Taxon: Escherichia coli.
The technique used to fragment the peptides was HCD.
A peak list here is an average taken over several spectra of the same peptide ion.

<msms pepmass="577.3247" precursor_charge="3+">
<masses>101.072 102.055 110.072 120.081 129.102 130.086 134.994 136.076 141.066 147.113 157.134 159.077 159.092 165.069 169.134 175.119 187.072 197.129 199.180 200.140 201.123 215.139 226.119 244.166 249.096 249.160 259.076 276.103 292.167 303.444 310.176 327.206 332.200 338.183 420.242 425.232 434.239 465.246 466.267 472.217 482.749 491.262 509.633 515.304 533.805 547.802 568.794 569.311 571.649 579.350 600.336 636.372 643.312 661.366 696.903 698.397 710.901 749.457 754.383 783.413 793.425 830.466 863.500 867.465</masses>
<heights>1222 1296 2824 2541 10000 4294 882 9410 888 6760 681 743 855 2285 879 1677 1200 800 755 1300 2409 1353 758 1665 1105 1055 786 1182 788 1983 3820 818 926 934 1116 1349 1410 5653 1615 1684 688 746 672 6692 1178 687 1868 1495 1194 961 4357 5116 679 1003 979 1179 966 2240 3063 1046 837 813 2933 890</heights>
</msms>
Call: ADERPGKINLGIGVYK (99%)
Modifications: none | Molecular formula: C77H128N22O23 | Calculated monoisotopic mass: 1728.9523 Da | Bonds covered: 11 of 15 | Protein: Aspartate aminotransferase (aspC, P00509) | Residues: 22-37 | Organism: Escherichia coli | Residues the ladder does not order: A1-D2, E3-R4, P5-K7
Identified fragments: imm(E) (102.055), y1-18 (129.102), y1-17 (130.086), imm(Y) (136.076), y1 (147.113), a2 (159.077), b2 (187.072), y2-18 (292.167), y2 (310.176), int GIGV (327.206), b8-18^2+ (425.232), b8^2+ (434.239), y4 (466.267), b4 (472.217), b9-17^2+ (482.749), b9^2+ (491.262), y14^3+ (515.304), b10^2+ (547.802), parent-17^3+ (571.649), y5 (579.350), y6 (636.372), b13^2+ (661.366), b14^2+ (710.901), y7 (749.457), b7 (754.383), y8 (863.500), b8 (867.465)